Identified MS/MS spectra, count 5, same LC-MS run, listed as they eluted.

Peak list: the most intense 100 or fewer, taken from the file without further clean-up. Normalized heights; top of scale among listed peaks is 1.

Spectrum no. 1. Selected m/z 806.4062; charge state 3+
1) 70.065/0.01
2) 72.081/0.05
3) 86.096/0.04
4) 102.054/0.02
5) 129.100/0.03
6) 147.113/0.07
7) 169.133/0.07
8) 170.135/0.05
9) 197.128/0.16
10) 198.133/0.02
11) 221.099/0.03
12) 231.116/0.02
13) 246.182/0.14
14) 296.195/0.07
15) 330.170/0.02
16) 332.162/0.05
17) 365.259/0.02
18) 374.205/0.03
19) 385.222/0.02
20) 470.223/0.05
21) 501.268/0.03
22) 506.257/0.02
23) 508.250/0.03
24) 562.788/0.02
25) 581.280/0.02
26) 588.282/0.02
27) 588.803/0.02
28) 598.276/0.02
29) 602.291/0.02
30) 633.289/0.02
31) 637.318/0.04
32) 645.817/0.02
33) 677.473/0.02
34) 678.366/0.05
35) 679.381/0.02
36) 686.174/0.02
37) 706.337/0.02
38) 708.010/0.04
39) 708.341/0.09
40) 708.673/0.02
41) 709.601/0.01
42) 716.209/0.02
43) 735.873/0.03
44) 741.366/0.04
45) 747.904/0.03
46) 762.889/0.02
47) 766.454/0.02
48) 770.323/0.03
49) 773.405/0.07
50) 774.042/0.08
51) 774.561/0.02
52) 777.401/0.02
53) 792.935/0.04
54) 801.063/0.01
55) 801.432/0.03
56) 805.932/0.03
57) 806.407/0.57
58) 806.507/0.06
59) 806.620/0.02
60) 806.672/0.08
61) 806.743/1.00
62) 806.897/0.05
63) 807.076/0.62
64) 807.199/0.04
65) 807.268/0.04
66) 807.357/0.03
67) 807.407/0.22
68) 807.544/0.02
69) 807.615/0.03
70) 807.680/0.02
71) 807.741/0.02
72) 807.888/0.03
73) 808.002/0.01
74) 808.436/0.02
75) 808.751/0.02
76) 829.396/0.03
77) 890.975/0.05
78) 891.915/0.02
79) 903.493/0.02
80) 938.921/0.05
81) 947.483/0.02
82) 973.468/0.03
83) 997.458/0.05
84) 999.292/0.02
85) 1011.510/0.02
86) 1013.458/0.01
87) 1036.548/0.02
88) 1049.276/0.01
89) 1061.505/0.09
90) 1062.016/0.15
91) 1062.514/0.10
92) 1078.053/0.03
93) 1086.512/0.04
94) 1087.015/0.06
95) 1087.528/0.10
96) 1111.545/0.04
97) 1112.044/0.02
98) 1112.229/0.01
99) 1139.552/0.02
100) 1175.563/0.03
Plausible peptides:
  VPVPEDKYTVQVDAEEKEDVK	90%
Precursor mass error: -1.7 ppm | Protein's organism: Equus caballus | Precursor neutral mass: 2416.197 Da
Fragment annotation:
70.065 imm(P)
72.081 imm(V)
102.054 imm(E)
129.100 y1-H2O
147.113 y1
169.133 a2
197.128 b2
198.133 b2 iso1
246.182 y2
296.195 b3
374.205 b7-H2O^2+
470.223 internal PEDK
506.257 b9-H2O^2+
581.280 y10^2+
637.318 b6
678.366 b12^2+
708.010 y18^3+
708.341 y18^3+ iso1
708.673 y18^3+ iso2
735.873 b13^2+
762.889 b14-NH3^2+
806.407 prec^3+
891.915 b16-NH3^2+
947.483 y8
1011.510 b9-H2O
1061.505 y18^2+
1062.016 y18^2+ iso1
1062.514 y18^2+ iso2
1086.512 b19^2+
1087.015 b19^2+ iso1
1111.545 b10-NH3

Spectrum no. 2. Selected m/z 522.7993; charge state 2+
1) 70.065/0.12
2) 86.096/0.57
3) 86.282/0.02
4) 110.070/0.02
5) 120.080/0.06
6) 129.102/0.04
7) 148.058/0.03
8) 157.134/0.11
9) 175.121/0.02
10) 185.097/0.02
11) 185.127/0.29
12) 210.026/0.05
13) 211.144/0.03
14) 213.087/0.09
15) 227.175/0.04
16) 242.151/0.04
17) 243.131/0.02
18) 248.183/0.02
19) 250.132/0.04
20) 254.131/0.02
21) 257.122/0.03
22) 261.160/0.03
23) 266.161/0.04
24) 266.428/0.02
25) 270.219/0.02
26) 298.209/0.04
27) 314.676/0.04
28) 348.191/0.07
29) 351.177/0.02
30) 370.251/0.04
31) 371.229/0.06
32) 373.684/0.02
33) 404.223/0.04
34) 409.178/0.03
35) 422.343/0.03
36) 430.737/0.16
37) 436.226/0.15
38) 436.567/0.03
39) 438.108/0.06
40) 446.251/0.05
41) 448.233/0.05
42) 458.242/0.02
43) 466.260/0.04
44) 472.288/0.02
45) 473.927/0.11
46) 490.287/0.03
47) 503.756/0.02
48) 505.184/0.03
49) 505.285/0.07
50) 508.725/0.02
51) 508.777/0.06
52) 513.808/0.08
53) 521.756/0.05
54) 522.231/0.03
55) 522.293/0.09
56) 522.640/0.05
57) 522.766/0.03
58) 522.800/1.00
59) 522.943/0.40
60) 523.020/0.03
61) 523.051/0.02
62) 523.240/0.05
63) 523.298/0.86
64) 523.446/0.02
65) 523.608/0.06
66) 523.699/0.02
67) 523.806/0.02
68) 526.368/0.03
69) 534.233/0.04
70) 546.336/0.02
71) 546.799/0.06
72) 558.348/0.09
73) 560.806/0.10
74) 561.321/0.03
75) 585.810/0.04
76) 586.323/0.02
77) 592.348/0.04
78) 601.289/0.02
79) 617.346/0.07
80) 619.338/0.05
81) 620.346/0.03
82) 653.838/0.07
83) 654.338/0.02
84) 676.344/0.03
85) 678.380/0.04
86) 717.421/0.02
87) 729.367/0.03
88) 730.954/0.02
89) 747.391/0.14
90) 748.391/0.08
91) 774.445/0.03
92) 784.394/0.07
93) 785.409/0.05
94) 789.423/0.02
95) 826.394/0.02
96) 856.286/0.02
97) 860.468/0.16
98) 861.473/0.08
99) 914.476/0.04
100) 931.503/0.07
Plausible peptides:
  LAIQETELK	99%
Precursor mass error: -2.1 ppm | Protein's organism: Equus caballus | Precursor neutral mass: 1043.584 Da
Fragment annotation:
86.096 imm(L/I)
129.102 y1-H2O
157.134 a2
185.127 b2
270.219 a3
298.209 b3
371.229 y3-H2O
430.737 y7^2+
466.260 y8^2+
490.287 y4
522.800 prec^2+
619.338 y5
620.346 y5 iso1
729.367 y6-H2O
747.391 y6
748.391 y6 iso1
785.409 b7
860.468 y7
861.473 y7 iso1
914.476 y8-NH3
931.503 y8

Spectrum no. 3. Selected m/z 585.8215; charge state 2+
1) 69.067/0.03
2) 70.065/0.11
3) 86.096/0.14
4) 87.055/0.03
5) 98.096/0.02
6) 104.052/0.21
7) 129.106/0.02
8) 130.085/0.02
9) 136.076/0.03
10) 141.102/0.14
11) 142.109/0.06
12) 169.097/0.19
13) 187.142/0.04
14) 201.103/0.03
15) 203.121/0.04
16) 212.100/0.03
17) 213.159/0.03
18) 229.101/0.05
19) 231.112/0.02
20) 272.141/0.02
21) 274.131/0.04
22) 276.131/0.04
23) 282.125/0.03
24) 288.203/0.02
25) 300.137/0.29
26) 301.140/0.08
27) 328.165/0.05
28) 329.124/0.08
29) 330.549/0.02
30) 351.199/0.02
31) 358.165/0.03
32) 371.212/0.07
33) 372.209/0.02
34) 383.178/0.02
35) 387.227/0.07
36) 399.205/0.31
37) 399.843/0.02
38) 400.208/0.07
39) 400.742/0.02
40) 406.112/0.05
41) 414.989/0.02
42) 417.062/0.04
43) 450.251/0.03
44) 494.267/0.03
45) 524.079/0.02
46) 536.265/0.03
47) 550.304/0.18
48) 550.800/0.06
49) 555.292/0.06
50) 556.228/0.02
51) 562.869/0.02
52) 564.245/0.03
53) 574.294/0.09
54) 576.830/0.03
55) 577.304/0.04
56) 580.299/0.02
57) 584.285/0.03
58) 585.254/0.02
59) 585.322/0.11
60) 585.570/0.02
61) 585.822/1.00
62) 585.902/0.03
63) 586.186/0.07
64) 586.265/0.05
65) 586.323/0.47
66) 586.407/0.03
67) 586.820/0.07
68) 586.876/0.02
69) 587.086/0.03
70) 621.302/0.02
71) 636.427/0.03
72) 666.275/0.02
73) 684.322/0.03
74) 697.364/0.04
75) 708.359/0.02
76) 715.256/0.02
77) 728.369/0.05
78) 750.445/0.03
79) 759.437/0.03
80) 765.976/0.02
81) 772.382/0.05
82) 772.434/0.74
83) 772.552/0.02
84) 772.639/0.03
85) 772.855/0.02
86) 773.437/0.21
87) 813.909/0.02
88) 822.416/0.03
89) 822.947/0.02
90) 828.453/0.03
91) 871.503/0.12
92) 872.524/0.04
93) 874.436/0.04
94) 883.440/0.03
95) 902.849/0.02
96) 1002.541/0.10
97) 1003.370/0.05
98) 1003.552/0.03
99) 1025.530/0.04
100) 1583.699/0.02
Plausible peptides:
  APMVPAC(+57.02)LALK	98%
Precursor mass error: -1.4 ppm | Precursor neutral mass: 1169.628 Da
Fragment annotation:
70.065 imm(P)
86.096 imm(L/I)
104.052 imm(M)
130.085 y1-NH3
141.102 a2
169.097 b2
229.101 internal PM
272.141 a3
282.125 b3-H2O
300.137 b3
301.140 b3 iso1
371.212 a4
399.205 b4
400.208 b4 iso1
550.304 y10^2+
550.800 y10^2+ iso1
577.304 prec-NH3^2+
585.822 prec^2+
772.434 y7
871.503 y8
1002.541 y9
1003.552 y9 iso1

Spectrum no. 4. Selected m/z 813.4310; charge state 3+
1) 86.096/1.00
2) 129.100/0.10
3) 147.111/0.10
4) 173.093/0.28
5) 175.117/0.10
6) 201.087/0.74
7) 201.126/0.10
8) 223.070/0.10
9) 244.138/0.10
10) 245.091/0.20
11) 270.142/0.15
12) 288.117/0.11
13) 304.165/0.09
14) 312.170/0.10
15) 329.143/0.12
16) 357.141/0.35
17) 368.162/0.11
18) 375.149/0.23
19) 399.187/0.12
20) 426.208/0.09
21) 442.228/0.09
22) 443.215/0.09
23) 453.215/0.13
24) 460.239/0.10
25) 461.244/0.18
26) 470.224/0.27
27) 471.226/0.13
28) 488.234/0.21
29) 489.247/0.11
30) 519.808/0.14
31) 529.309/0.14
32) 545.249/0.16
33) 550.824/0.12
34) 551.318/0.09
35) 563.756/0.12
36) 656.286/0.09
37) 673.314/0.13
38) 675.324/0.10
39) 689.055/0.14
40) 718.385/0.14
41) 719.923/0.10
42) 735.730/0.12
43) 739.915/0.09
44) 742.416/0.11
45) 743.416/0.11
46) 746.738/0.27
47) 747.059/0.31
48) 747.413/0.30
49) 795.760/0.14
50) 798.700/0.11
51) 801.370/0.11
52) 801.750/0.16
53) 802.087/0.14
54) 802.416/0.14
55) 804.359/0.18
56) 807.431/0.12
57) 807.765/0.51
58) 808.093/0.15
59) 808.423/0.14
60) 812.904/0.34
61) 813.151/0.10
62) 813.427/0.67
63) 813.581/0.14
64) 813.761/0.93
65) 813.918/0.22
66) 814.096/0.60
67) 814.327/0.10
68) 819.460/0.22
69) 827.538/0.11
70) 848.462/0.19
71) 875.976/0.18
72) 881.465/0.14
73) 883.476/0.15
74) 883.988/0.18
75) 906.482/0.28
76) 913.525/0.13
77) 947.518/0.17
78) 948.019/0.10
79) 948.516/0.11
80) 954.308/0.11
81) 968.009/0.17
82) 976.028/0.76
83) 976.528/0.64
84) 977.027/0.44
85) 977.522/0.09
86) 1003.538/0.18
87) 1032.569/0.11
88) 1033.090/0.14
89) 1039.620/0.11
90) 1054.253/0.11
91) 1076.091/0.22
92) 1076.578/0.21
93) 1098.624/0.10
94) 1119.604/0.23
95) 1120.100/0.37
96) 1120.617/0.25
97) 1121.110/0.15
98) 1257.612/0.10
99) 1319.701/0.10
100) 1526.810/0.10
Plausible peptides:
  AESSLGQQEAVAQTPDPLKEIVK	90%
Precursor mass error: +0.5 ppm | Protein's organism: Equus caballus | Precursor neutral mass: 2437.271 Da
Fragment annotation:
86.096 imm(L/I)
129.100 y1-H2O
147.111 y1
173.093 a2
201.087 b2
288.117 b3
329.143 internal QEA
357.141 b4-H2O
375.149 b4
460.239 a5
470.224 b5-H2O
471.226 b5-H2O iso1
488.234 b5
519.808 y9^2+
545.249 b6
551.318 internal PDPLK
656.286 b7-NH3
673.314 b7
746.738 y21^3+
801.370 b8
807.431 prec-H2O^3+
807.765 prec-NH3^3+
808.093 prec-NH3^3+ iso1
808.423 prec-NH3^3+ iso2
813.427 prec^3+
813.761 prec^3+ iso1
814.096 prec^3+ iso2
819.460 y15^2+
883.476 y16^2+
947.518 y17^2+
948.019 y17^2+ iso1
948.516 y17^2+ iso2
976.028 y18^2+
976.528 y18^2+ iso1
977.027 y18^2+ iso2
977.522 y18^2+ iso3
1032.569 y19^2+
1076.091 y20^2+
1119.604 y21^2+
1120.100 y21^2+ iso1

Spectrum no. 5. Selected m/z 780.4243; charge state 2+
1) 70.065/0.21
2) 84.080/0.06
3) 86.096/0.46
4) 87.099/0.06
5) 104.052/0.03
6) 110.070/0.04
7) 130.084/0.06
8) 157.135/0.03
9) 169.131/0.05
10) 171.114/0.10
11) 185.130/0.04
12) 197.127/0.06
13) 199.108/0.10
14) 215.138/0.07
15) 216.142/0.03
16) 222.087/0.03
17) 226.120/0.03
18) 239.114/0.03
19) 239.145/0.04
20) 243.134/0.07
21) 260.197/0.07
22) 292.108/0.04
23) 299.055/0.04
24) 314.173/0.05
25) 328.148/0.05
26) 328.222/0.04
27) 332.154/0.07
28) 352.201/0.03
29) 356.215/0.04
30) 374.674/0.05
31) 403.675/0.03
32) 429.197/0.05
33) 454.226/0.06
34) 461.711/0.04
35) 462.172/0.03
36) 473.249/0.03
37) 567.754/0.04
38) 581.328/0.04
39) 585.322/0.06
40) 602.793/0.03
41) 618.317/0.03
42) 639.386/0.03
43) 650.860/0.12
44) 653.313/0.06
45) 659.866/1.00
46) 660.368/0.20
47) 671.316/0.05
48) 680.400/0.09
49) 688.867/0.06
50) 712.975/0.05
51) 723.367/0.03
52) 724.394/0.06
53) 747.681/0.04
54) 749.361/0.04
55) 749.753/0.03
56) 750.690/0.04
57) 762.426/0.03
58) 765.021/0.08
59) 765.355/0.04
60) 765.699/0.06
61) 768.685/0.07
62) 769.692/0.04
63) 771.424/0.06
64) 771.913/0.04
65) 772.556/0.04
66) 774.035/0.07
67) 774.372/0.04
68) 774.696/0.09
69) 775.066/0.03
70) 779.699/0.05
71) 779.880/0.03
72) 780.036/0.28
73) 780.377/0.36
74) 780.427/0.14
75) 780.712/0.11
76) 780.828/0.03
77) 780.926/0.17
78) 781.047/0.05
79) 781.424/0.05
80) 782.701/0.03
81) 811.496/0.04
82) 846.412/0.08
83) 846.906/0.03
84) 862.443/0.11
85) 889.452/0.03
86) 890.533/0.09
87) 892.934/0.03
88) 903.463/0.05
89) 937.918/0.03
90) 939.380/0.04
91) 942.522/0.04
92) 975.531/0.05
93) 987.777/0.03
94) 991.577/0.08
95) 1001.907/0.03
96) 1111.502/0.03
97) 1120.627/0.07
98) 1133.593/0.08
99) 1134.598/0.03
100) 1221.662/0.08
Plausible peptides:
  LAIEGTIIMSENLR	99%
Precursor mass error: -3.1 ppm | Protein's organism: Equus caballus | Precursor neutral mass: 1558.834 Da
Fragment annotation:
86.096 imm(L/I)
87.099 imm(L/I) iso1
104.052 imm(M)
157.135 a2
185.130 b2
585.322 b6
618.317 y5
680.400 b7-H2O
749.361 y6
771.424 prec-H2O^2+
771.913 prec-NH3^2+
780.427 prec^2+
780.926 prec^2+ iso1
781.424 prec^2+ iso2
811.496 b8
862.443 y7
942.522 b9
975.531 y8
1133.593 y10
1134.598 y10 iso1
Looks chimeric with: ELPTETPLVSAYLK/2 at m/z 780.93, with b2 243.134, y2 260.197, y5 581.328, y8 890.533, y9 991.577, y10 1120.627, y11 1221.662

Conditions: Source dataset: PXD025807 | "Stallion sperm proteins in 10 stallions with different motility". Sample from Equus caballus. Recorded for this sample: material: spermatozoa; method: reversed-phase UHPLC, positive ESI, Q-TOF, auto MS/MS, label-free. Proteins were proteolysed with trypsin. Fragmentation mode: CID.